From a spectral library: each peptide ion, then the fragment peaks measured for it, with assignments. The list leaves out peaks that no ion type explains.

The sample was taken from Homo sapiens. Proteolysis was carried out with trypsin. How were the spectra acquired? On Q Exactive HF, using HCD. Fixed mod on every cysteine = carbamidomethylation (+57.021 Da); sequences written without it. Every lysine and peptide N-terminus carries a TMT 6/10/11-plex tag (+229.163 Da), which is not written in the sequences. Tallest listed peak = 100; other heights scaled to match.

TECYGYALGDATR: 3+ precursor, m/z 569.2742
112.087 3 Imm-R-NH3
133.043 4 Imm-C(cam)
136.076 100 Imm-Y
157.134 6 internal AL-CO
158.092 7 y1-NH3
175.119 18 y1
185.128 3 internal AL
193.097 6 internal YG-CO
221.092 3 internal YG
230.170 9 cleaved tag
244.093 3 internal GDA
259.140 6 y2-NH3
330.177 3 y3-NH3
331.217 6 b1
347.204 27 y3
432.265 3 a2
460.260 16 b2
462.230 4 y4
519.252 29 y5
592.296 12 a3
620.291 30 b3
632.336 17 y6
703.373 15 y7
755.359 10 a4
783.354 12 b4
812.381 4 a5
840.376 42 b5
866.437 3 y8
975.445 9 a6
1003.439 8 b6
How sure: 99%

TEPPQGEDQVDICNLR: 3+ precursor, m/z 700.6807
133.043 8 Imm-C(cam)
159.076 7 internal GE-CO
175.119 25 y1
187.071 14 internal GE
199.108 13 internal EP-CO
226.119 8 internal PQ
227.103 17 internal EP
230.170 38 cleaved tag
244.093 14 internal DQ
275.081 9 internal CN
323.171 9 internal PPQ
331.217 16 b1
432.265 18 a2
442.249 7 b2-H2O
460.260 100 b2
557.313 49 b3
562.277 20 y4
675.360 43 y5
754.430 9 a5
782.424 19 b5
790.387 45 y6
889.456 17 y7
1017.515 7 y8
1132.543 7 y9
How sure: 99%

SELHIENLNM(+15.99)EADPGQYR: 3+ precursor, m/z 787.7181
110.072 40 Imm-H
158.092 3 y1-NH3
175.119 8 y1
223.155 2 internal LH-CO
230.170 4 cleaved tag
243.134 2 internal EL
251.150 3 internal LH
283.140 8 internal PGQ
317.202 2 b1
321.156 2 y2-NH3
338.182 2 y2
348.697 35 b4++
357.176 3 internal IEN
405.240 5 b5++
418.249 3 a2
446.204 3 internal PGQY
446.244 24 b2
469.761 10 b6++
518.268 2 b7-NH3++
523.262 2 y4
526.782 11 b7++
531.334 7 a3
559.329 49 b3
583.324 3 b8++
603.288 9 y5-NH3
620.315 100 y5
668.393 9 a4
696.388 29 b4
809.471 4 b5
935.421 2 y8
938.514 3 b6
1018.458 2 y9-CH4SO
1052.558 2 b7
1132.502 3 y10-CH4SO
How sure: 99%

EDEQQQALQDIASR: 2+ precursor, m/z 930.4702
112.087 8 Imm-R-NH3
158.092 18 y1-NH3
175.119 100 y1
230.170 38 cleaved tag
244.093 9 internal QD
245.124 10 y2-NH3
313.187 40 internal QAL
331.217 12 a1
333.188 9 y3
357.176 9 internal LQD
359.212 18 b1
446.272 67 y4
474.240 48 b2
561.299 8 y5
575.287 8 a3
603.282 23 b3
703.345 9 a4
731.340 23 b4
859.399 23 b5
873.479 11 y8
987.457 26 b6
1001.539 9 y9
1058.495 21 b7
1171.579 8 b8
1386.697 20 y12
1414.661 12 b10
1501.722 9 y13
How sure: 99%